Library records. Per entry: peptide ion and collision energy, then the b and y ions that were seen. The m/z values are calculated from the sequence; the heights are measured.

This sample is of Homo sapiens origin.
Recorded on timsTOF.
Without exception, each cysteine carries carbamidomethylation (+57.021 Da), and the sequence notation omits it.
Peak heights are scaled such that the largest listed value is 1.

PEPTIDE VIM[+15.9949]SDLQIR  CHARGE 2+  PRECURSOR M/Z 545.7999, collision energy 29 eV
360.195 [0.840] [b(3)]
416.262 [0.765] [y(3)]
529.346 [1.000] [y(4)]
644.373 [0.252] [y(5)]
731.405 [0.798] [y(6)]
878.440 [0.437] [y(7)]

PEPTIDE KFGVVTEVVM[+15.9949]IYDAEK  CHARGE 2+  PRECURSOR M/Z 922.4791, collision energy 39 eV
347.193 [1.000] [y(3)]
531.329 [0.646] [b(5)]
625.283 [0.808] [y(5)]
632.377 [0.242] [b(6)]
860.488 [0.556] [b(8)]
959.556 [0.849] [b(9)]
1083.539 [0.444] [y(9)]
1212.582 [0.657] [y(10)]
1382.739 [0.667] [b(12)]

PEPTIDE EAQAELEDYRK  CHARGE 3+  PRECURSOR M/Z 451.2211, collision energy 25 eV
412.219 [1.000] [y(6) 2+]
466.277 [0.699] [y(3)]
476.740 [0.829] [y(7) 2+]
512.259 [0.984] [y(8) 2+]
576.288 [0.854] [y(9) 2+]
581.304 [0.805] [y(4)]
611.807 [0.715] [y(10) 2+]
710.347 [0.675] [y(5)]
823.431 [0.870] [y(6)]
952.473 [0.463] [y(7)]
1023.511 [0.569] [y(8)]

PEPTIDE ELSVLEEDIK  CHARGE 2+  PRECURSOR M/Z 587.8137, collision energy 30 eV
243.134 [0.120] [b(2)]
260.197 [0.213] [y(2)]
330.166 [0.146] [b(3)]
375.224 [0.201] [y(3)]
429.234 [0.095] [b(4)]
504.266 [0.469] [y(4)]
633.309 [0.690] [y(5)]
671.361 [0.158] [b(6)]
746.393 [1.000] [y(6)]
845.461 [0.110] [y(7)]
915.431 [0.161] [b(8)]
932.494 [0.506] [y(8)]
1028.515 [0.075] [b(9)]
1045.578 [0.083] [y(9)]

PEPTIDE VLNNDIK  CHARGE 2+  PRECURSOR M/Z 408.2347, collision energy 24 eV
260.197 [0.447] [y(2)]
327.203 [0.597] [b(3)]
375.224 [0.665] [y(3)]
489.267 [1.000] [y(4)]
556.273 [0.451] [b(5)]
603.310 [0.782] [y(5)]
716.394 [0.495] [y(6)]

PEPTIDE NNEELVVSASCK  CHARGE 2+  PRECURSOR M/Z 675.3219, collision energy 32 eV
358.136 [0.708] [b(3)]
465.213 [0.802] [y(4)]
487.178 [0.833] [b(4)]
552.245 [0.677] [y(5)]
600.262 [0.667] [b(5)]
651.313 [1.000] [y(6)]
699.331 [0.760] [b(6)]
750.381 [0.854] [y(7)]
863.466 [0.615] [y(8)]
992.508 [0.885] [y(9)]
1121.551 [0.552] [y(10)]